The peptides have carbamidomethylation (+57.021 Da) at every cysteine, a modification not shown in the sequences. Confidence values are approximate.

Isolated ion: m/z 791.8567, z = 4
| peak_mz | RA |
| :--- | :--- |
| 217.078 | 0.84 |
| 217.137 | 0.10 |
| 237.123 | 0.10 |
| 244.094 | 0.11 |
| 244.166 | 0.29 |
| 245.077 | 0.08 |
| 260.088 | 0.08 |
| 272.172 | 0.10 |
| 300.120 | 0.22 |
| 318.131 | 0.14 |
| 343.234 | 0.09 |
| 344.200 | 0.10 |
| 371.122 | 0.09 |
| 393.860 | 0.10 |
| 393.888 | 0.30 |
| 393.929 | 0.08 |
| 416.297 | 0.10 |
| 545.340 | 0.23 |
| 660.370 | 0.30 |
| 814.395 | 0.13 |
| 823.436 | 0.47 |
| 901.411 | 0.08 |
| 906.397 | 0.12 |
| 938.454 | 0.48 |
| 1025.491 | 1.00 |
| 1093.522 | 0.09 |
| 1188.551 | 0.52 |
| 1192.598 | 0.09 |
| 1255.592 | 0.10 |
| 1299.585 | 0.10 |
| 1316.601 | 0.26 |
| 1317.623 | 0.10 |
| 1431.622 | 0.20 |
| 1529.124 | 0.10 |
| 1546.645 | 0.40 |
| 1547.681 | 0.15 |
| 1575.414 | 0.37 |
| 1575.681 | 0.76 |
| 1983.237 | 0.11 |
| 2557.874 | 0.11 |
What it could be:
#1 SETSESGDELLDINKDDQYSDYDELKR [high, 90%]
Mods: none; Error: +0.8 ppm; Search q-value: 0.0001; From protein: Hypotheticial protein (G4VF83); Protein positions: 30-56; Order taken from the database: S1-E2, S4-K15, L25-R27
Peaks accounted for: [(217.078, "b2"), (244.094, "int(DQ)"), (245.077, "int(DE)"), (260.088, "int(SGD)"), (300.120, "b3-H2O"), (318.131, "b3"), (416.297, "y3"), (545.340, "y4"), (660.370, "y5"), (823.436, "y6"), (938.454, "y7"), (1025.491, "y8"), (1188.551, "y9"), (1299.585, "y10-NH3"), (1316.601, "y10"), (1431.622, "y11"), (1546.645, "y12")]

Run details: Taxon: Schistosoma mansoni. Experimental condition: material: esophageal fragment; time: adult, 45 days after mouse infection. The sample was digested using trypsin.